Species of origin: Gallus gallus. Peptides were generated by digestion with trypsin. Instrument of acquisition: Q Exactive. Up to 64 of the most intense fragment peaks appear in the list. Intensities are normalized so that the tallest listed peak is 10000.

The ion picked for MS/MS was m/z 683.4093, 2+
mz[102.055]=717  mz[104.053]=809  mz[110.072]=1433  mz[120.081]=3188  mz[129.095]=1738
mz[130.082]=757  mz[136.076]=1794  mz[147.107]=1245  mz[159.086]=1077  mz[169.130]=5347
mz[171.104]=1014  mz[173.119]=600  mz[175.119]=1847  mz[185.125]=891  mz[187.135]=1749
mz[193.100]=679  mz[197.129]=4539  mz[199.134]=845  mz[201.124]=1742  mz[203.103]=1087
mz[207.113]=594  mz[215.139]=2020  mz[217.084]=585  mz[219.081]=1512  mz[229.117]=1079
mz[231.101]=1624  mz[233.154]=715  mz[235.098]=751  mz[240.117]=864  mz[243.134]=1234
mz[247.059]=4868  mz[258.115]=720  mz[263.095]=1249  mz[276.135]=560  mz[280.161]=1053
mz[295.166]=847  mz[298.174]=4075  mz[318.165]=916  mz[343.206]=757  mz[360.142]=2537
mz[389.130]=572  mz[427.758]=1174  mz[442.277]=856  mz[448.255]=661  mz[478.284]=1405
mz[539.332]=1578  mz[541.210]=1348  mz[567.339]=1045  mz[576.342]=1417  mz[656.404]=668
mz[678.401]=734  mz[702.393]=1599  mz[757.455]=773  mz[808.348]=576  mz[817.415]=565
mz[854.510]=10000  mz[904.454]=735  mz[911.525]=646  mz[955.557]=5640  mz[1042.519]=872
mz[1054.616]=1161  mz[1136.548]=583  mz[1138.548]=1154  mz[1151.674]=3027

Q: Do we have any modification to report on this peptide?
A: No, nothing to report.

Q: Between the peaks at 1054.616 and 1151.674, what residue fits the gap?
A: Taking the difference yields 97.058, in agreement with proline (P), residue mass 97.053.

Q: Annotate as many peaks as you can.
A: {"175.119": "y1", "343.206": "y3", "442.277": "y4", "656.404": "y6", "757.455": "y7", "854.510": "y8", "427.758": "y8++", "955.557": "y9", "478.284": "y9++", "1054.616": "y10", "1151.674": "y11", "576.342": "y11++", "215.139": "b2", "567.339": "y11-H2O++", "197.129": "b2-H2O", "298.174": "int. TPV"}

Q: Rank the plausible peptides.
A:
  ITPVTPTTLVAPR: near certain, 99%